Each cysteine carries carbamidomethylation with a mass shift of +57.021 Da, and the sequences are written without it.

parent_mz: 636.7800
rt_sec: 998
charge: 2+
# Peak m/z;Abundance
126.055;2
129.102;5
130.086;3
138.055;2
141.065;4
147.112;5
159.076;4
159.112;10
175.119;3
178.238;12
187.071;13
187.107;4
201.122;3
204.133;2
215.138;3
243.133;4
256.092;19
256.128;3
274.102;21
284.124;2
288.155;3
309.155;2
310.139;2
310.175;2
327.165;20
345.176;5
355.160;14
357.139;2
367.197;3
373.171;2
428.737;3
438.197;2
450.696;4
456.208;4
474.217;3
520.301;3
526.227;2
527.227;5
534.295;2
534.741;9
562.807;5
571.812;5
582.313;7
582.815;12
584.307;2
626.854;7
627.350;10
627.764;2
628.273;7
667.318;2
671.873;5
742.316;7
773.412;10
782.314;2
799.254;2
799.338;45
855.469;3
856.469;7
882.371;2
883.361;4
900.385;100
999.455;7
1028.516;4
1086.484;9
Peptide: ADSVTGNTCGYK (prob. 0.99)
Mods: only the fixed ones | Calculated mass: 1271.5452 Da | Precursor error: +0.2 ppm | Matched intensity: 67% | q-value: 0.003 | Neutral mass: 1271.545 Da | Stretches of unproven order: A1-D2
Ions assigned:
| m/z | ion |
|---|---|
| 129.102 | y1-H2O+ |
| 130.086 | y1-NH3+ |
| 147.112 | y1+ |
| 159.076 | a2+ |
| 159.112 | internal SV-CO |
| 187.071 | b2+ |
| 187.107 | internal SV |
| 201.122 | internal VT |
| 256.092 | b3-H2O+ |
| 274.102 | b3+ |
| 288.155 | internal SVT |
| 310.175 | y2+ |
| 345.176 | a4+ |
| 355.160 | b4-H2O+ |
| 367.197 | y3+ |
| 373.171 | b4+ |
| 450.696 | y8++ |
| 456.208 | b5-H2O+ |
| 474.217 | b5+ |
| 527.227 | y4+ |
| 534.741 | y10-H2O++ |
| 628.273 | y5+ |
| 742.316 | y6+ |
| 782.314 | y7-NH3+ |
| 799.338 | y7+ |
| 882.371 | y8-H2O+ |
| 883.361 | y8-NH3+ |
| 900.385 | y8+ |
| 999.455 | y9+ |
| 1086.484 | y10+ |

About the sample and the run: The enzyme used for digestion was trypsin. Mass spectrometer Orbitrap Fusion Lumos, fragmentation HCD.